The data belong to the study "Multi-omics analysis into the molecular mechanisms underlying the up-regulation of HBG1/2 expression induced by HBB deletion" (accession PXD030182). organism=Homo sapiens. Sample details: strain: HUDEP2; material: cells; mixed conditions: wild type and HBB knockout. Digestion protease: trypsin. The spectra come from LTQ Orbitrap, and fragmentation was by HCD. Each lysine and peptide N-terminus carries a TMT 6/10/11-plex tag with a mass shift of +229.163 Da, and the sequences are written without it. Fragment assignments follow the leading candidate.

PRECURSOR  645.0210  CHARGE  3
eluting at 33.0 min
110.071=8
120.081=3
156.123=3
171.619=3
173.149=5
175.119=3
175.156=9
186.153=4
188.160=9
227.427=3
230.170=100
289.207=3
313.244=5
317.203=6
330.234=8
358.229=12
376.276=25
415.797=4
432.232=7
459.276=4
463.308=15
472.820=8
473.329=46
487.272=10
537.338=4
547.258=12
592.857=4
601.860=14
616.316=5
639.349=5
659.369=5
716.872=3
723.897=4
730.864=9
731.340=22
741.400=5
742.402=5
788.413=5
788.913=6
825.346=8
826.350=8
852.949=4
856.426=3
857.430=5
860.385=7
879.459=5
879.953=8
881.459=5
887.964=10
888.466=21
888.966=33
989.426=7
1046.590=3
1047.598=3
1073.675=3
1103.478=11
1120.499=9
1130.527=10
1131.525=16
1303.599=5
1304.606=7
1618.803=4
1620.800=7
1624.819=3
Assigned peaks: y1 +K (376.28), y2 +P (473.33), y3++ +K (415.80), y4++ +N (472.82), y5 +E (1073.68), y5++ (537.34), y6++ +E (601.86), y7++ +D (659.37), y8++ +E (723.90), y9++ +E (788.41), b1 +Q (358.23), b2 +E (487.27), b3 +E (616.32), b4 +D (731.34), b5 +E (860.39), b6 +E (989.43), b7 +N (1103.48), b8++ +K (730.86), y6-H2O++ (592.86), a1 (330.23), a2 (459.28), precursor-NH3+++ (639.35), intact tag (230.17), y9++ isotope (788.91)
Best match: QEEDEENKPK
Confidence: confident
Chemical formula: C74[13C]12H140N17[15N]3O29
Mass error: +0.2 ppm
Share of listed intensity explained: 53%
Bond coverage: 9 of 9
From protein: Ankyrin repeat and KH domain-containing protein 1 (ANKHD1, Q8IWZ3)
Location: 1471-1480
Order taken from the database: none
Likely co-fragmented peptide: SDDYDSK, 2+, precursor 644.33. Ions: b2 (432.23), y2 (463.31), b3 (547.26), y4 (741.40), b5 (825.35), y5 (856.43)